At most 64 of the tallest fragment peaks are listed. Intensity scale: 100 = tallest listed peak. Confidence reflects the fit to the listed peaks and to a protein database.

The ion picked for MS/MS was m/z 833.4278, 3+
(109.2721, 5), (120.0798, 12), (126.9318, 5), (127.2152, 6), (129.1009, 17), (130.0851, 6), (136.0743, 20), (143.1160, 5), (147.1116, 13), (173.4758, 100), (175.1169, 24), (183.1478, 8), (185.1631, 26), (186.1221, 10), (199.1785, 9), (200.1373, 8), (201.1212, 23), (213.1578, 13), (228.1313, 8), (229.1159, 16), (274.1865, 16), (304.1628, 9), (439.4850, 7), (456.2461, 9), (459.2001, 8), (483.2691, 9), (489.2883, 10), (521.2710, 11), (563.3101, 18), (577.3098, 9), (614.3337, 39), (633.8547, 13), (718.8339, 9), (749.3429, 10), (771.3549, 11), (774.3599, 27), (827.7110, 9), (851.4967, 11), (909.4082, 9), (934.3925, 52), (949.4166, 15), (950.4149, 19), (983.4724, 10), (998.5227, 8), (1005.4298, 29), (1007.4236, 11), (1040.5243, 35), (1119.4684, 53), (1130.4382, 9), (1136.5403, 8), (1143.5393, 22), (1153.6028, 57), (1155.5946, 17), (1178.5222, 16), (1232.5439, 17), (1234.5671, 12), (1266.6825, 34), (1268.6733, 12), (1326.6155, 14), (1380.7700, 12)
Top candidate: VLTETRPADGILLNAC(+57.02)C(+57.02)PGWVR
Confidence in the match: almost certain
Calculated mass: 2497.2570 Da; Mass error: +1.8 ppm; Matched intensity: 47%; Bond coverage: 11 of 21; Protein: carbonyl reductase (NADPH) (ROHU_020449, A0A498N8S3); Position in protein: 211-232
Peak labels: 175.1169 [y1]; 185.1631 [a2]; 200.1373 [int(LN-CO)]; 213.1578 [b2]; 228.1313 [int(LN)]; 274.1865 [y2]; 459.2001 [int(LNAC(+57.02))]; 577.3098 [b11++]; 614.3337 [y5]; 633.8547 [b12++]; 774.3599 [y6]; 934.3925 [y7]; 1005.4298 [y8]; 1040.5243 [b10]; 1119.4684 [y9]; 1143.5393 [y20++]; 1153.6028 [b11]; 1232.5439 [y10]; 1266.6825 [b12]

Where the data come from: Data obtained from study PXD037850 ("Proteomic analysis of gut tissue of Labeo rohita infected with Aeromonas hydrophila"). The sample was obtained from Labeo rohita. Sample conditions: material: intestine tissue; treatment: vehicle (PBS injection); time: 48 hours post infection. The proteins were cleaved with trypsin. Data were collected with HCD fragmentation on Orbitrap Fusion.